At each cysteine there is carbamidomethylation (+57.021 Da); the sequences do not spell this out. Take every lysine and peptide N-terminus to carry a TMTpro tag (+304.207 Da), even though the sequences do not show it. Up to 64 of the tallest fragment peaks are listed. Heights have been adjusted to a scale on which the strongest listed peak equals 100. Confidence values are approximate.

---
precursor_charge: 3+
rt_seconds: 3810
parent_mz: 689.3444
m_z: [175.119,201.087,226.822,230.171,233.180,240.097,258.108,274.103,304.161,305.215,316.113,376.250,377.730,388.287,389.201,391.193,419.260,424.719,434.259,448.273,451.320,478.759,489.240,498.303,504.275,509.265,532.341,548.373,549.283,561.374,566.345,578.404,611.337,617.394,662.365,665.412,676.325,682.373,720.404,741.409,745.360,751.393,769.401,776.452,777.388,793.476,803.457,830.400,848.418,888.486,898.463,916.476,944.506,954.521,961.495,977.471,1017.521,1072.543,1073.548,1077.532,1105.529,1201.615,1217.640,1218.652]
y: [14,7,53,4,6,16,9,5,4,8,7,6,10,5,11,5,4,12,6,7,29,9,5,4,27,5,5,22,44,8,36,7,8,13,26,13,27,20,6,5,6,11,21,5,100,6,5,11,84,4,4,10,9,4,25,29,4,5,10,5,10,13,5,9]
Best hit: EDIDAEQLATGDLSER (99%)
Monoisotopic mass: 2065.0136 Da | Mass error: -1.1 ppm | Explained intensity: 42% | Backbone bonds with an ion: 11 of 15 | Precursor neutral mass: 2065.011 Da
Interpreted peaks: 175.119 -> y1, 304.161 -> y2, 391.193 -> y3, 504.275 -> y4, 676.325 -> y6, 961.495 -> y9, 434.259 -> b1, 549.283 -> b2, 662.365 -> b3, 777.388 -> b4, 977.471 -> b6, 1105.529 -> b7, 830.400 -> y8-H2O, 1077.532 -> a7, 201.087 -> int AE, 240.097 -> int EQ-H2O, 258.108 -> int EQ, 274.103 -> int TGD, 316.113 -> int DAE, 305.215 -> intact tag

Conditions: The digestion used trypsin. Acquisition instrument: Orbitrap Fusion Lumos.